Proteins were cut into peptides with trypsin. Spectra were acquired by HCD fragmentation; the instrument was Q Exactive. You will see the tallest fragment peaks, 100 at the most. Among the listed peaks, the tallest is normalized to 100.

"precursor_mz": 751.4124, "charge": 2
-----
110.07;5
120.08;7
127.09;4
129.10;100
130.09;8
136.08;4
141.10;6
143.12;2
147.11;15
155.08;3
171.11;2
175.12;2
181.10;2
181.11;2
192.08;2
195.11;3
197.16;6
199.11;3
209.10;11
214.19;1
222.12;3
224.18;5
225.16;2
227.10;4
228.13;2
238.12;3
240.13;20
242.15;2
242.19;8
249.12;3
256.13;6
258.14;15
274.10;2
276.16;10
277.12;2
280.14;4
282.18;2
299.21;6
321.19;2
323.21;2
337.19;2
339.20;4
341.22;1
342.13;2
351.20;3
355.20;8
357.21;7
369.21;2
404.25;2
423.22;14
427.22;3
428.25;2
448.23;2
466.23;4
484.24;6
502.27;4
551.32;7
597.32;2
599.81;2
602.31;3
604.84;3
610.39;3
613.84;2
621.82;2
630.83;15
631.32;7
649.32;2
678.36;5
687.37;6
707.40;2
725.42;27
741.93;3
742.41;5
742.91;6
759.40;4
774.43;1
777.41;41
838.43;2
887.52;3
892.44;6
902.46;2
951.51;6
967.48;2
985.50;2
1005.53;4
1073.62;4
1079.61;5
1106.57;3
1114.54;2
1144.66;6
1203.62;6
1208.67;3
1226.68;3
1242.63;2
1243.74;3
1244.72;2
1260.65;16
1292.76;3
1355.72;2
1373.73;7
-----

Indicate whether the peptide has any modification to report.
No, none.

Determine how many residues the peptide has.
13 amino acid residues.

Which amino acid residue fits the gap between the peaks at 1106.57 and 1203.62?
The separation is 97.05, consistent with proline (P) at residue mass 97.05.

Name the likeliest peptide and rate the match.
* KLGPTLDPEKFEK [high]

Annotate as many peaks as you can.
147.11: y1 | 276.16: y2 | 423.22: y3 | 551.32: y4 | 777.41: y6 | 892.44: y7 | 1005.53: y8 | 1106.57: y9 | 1203.62: y10 | 602.31: y10^2 | 1260.65: y11 | 630.83: y11^2 | 1373.73: y12 | 687.37: y12^2 | 242.19: b2 | 299.21: b3 | 610.39: b6 | 725.42: b7 | 951.51: b9 | 1079.61: b10 | 1226.68: b11 | 613.84: b11^2 | 1355.72: b12 | 678.36: b12^2 | 129.10: y1-18 | 130.09: y1-17 | 258.14: y2-18 | 759.40: y6-18 | 1242.63: y11-18 | 621.82: y11-18^2 | 224.18: b2-18 | 225.16: b2-17 | 282.18: b3-17 | 707.40: b7-18 | 1208.67: b11-18 | 604.84: b11-18^2 | 214.19: a2 | 742.41: precursor-18^2 | 127.09: int GP-28 | 143.12: int LG-28 | 155.08: int GP | 171.11: int LG | 181.10: int PT-18 | 199.11: int PT | 227.10: int PE | 238.12: int GPT-18 | 249.12: int FE-28 | 256.13: int GPT | 277.12: int FE | 337.19: int PEK-18 | 342.13: int DPE | 355.20: int PEK | 369.21: int LGPT | 427.22: int PTLD | 502.27: int PEKF | 120.08: imm. F | 742.91: precursor-18^2 13C